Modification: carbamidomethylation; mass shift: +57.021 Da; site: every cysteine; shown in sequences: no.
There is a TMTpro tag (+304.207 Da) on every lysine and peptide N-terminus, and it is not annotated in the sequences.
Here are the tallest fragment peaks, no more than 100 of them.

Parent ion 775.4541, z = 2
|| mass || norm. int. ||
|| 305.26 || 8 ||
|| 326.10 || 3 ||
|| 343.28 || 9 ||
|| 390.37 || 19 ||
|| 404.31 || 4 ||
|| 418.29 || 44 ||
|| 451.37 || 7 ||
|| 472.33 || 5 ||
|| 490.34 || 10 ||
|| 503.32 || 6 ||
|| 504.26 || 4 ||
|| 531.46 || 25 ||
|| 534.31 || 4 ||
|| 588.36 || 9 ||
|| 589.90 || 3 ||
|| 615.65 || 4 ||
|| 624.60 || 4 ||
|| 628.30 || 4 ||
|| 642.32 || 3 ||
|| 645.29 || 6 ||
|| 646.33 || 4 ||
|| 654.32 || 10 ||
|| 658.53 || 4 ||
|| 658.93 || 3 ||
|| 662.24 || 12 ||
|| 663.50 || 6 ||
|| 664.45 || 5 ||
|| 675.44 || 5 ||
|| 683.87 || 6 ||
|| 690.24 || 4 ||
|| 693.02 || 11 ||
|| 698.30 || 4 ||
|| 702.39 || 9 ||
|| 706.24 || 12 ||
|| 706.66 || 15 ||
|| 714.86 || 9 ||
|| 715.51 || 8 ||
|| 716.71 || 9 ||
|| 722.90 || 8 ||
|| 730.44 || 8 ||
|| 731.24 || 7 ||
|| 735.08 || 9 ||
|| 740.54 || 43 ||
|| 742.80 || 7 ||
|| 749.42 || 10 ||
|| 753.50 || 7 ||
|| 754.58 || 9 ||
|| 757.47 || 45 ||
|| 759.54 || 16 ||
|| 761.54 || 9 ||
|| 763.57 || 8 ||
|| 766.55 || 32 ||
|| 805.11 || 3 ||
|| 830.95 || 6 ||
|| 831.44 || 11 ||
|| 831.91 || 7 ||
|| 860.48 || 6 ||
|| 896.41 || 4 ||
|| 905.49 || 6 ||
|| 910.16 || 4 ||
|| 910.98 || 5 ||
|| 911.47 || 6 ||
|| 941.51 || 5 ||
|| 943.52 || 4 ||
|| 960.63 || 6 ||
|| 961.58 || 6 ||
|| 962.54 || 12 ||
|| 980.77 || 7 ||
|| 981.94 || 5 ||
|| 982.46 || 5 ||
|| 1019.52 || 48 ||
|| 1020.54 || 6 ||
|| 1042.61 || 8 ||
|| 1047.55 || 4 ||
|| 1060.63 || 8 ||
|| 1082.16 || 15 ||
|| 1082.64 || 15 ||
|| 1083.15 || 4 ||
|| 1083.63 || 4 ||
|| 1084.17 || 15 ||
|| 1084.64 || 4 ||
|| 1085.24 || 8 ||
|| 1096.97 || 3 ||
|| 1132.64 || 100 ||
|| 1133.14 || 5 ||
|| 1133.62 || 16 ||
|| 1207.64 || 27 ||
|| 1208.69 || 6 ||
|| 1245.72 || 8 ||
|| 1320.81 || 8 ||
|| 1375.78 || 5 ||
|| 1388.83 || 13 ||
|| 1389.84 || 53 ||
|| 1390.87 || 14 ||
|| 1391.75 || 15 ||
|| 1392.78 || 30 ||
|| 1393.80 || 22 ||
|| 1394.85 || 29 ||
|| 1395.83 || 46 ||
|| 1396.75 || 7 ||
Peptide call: ILGGGSATVFPAR, 99%
Mods: only the fixed ones; Molecular formula: C64[13C]7H117N17[15N]2O19; Precursor error: -0.8 ppm; Intensity explained: 36%; Cleavages seen: 11 of 12; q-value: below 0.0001; Residues whose order the peaks leave open: P11-A12
Fragment ions:
* 326.10 = y3-NH3+
* 343.28 = y3+
* 390.37 = a1+
* 418.29 = b1+
* 472.33 = y4-H2O+
* 490.34 = y4+
* 503.32 = a2+
* 531.46 = b2+
* 588.36 = b3+
* 702.39 = b5+
* 761.54 = y7+
* 766.55 = precursor-H2O++
* 831.44 = y8-NH3+
* 860.48 = b7+
* 905.49 = y9+
* 943.52 = b8-H2O+
* 961.58 = b8+
* 962.54 = y10+
* 1019.52 = y11+
* 1020.54 = y11+ isotope
* 1042.61 = b9-H2O+
* 1060.63 = b9+
* 1132.64 = y12+
* 1207.64 = b10+
* 1208.69 = b10+ isotope
* 1375.78 = b12+

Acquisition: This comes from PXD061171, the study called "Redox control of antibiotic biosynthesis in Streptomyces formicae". Taxon: Streptomyces formicae. Protease for the digest: trypsin. The fragmentation method was CID, and the measurements were made on Orbitrap Eclipse. Fragments were measured at unit resolution, so match them within 0.5 m/z.